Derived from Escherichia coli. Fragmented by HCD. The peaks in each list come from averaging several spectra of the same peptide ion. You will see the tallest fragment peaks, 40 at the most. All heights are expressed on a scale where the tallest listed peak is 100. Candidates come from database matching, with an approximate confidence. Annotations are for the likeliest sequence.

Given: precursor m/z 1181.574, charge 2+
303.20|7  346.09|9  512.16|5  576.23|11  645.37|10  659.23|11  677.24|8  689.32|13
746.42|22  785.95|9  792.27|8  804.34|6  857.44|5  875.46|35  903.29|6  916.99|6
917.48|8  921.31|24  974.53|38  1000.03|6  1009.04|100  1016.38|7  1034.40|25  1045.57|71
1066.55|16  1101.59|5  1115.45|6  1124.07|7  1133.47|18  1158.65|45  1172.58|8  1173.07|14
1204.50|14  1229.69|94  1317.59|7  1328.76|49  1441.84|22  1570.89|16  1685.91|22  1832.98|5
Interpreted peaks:
m/z 303.20: y3
m/z 346.09: b3
m/z 512.16: b5-H2O
m/z 576.23: internal PSFDE
m/z 645.37: y6
m/z 659.23: b6-H2O
m/z 677.24: b6
m/z 689.32: internal PSFDEL
m/z 746.42: y7
m/z 785.95: y15²⁺
m/z 792.27: b7
m/z 857.44: y8-H2O
m/z 875.46: y8
m/z 916.99: y17²⁺
m/z 917.48: y17²⁺ iso1
m/z 921.31: b8
m/z 974.53: y9
m/z 1000.03: y19-H2O²⁺
m/z 1009.04: y19²⁺
m/z 1016.38: b9-H2O
m/z 1034.40: b9
m/z 1045.57: y10
m/z 1066.55: y20²⁺
m/z 1115.45: b10-H2O
m/z 1124.07: y21²⁺
m/z 1133.47: b10
m/z 1158.65: y11
m/z 1172.58: parent-H2O²⁺
m/z 1173.07: parent-NH3²⁺
m/z 1204.50: b11
m/z 1229.69: y12
m/z 1317.59: b12
m/z 1328.76: y13
m/z 1441.84: y14
m/z 1570.89: y15
m/z 1685.91: y16
m/z 1832.98: y17
Best match: DDDPSFDELVALAVETGREGVK (confidence 99%)
Calculated monoisotopic mass: 2361.1336 Da
Intensity explained: 98%
Bonds covered: 16 of 21